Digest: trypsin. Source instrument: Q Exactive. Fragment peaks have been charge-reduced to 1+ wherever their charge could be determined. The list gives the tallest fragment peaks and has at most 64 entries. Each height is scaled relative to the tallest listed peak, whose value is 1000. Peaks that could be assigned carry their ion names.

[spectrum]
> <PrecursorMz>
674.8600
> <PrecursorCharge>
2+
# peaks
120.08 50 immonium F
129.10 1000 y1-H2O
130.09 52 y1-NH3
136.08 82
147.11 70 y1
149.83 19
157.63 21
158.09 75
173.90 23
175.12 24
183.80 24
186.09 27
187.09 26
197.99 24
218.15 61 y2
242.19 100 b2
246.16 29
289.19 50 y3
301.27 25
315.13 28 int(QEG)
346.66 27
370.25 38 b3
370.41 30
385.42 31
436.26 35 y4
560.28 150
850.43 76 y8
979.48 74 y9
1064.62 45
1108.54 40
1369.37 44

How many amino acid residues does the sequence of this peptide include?
The peptide has 12 residues.

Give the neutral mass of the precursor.
1347.705 Da, i.e. (m/z − 1.00728) × 2.

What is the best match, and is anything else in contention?
IKQEGLDEFAAK
Conf.: 0.99
Other possibilities: none close